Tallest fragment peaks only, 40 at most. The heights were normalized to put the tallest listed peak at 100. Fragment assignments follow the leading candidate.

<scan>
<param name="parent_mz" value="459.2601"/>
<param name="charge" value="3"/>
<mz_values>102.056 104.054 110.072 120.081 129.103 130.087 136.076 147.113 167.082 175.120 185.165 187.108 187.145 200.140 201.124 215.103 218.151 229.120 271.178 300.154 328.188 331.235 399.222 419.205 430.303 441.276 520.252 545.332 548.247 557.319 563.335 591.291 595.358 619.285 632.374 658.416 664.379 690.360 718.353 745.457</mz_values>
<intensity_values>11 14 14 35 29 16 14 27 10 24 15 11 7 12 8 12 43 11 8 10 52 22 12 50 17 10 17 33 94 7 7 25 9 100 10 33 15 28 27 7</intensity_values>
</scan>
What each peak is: 102.056 -> imm E | 120.081 -> imm F | 129.103 -> y1-H2O | 130.087 -> y1-NH3 | 147.113 -> y1 | 187.108 -> int. DV-CO | 200.140 -> y2-H2O | 201.124 -> y2-NH3 | 215.103 -> int. DV | 218.151 -> y2 | 229.120 -> int. LD | 300.154 -> int. EAV | 328.188 -> int. VLD | 331.235 -> y3 | 399.222 -> int. AVLD | 419.205 -> b3 | 430.303 -> y4 | 520.252 -> a4 | 545.332 -> y5 | 548.247 -> b4 | 591.291 -> a5 | 619.285 -> b5 | 658.416 -> y6 | 690.360 -> a6 | 718.353 -> b6
Peptide candidates:
- RFDEAVLDVIAK (99%)
PTMs: none
Elemental formula: C62H102N16O19
Calculated mass: 1374.7507 Da
Precursor mass error: +5.6 ppm
Bonds covered: 9 of 11
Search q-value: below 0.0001
Taxon: Neurospora crassa

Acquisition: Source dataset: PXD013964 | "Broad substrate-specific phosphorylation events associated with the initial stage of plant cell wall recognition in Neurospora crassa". Sample organism: Neurospora crassa. Conditions of this sample: strain: FGSC 2489; genotype: wild type; medium: Vogel's salts, pre-grown on 2% sucrose; treatment: D-xylose; dose: 2 mM; time: 2 minute. The protease used was trypsin. Spectrometer: Q Exactive.